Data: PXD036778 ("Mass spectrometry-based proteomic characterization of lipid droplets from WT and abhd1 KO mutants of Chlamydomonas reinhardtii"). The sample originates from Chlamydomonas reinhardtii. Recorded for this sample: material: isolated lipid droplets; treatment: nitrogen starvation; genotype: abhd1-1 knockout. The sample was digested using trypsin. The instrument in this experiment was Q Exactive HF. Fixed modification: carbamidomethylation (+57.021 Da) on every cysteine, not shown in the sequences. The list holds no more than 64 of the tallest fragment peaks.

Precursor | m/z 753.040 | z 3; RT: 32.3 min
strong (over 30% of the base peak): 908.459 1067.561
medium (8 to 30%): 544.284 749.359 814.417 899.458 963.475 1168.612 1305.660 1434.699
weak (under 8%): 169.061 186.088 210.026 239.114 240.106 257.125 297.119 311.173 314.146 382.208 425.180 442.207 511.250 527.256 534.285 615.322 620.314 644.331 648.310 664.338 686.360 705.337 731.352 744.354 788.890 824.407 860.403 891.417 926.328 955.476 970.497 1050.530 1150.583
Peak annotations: 169.061 b2-NH3, 186.088 b2, 239.114 internal HT, 257.125 internal QQ, 297.119 b3-NH3, 311.173 internal PAAA, 314.146 b3, 382.208 internal PGVQ, 425.180 b4-NH3, 442.207 b4, 511.250 internal PAAAAE, 527.256 y5-NH3, 534.285 y11^2, 544.284 y5, 615.322 y6, 644.331 y13-H2O^2, 686.360 y7, 788.890 y16^2, 814.417 y8, 824.407 y17^2, 899.458 y19-H2O^2, 908.459 y19^2, 963.475 y20-H2O^2, 970.497 y10, 1050.530 y11-NH3, 1067.561 y11, 1150.583 y12-H2O, 1168.612 y12, 1305.660 y13, 1434.699 y14
Possible identities:
1. GQQQPAAAAEHTPGVQAAPTGNR: near certain
PTMs: none
Chemical formula: C93H149N33O33
Bonds covered: 14 of 22
From protein: Uncharacterized protein (CHLRE_06g278102v5, A0A2K3DNW4)
Residues: 170-192
Residues the ladder does not order: G1-Q2, P5-A6, G14-V15, P19-R23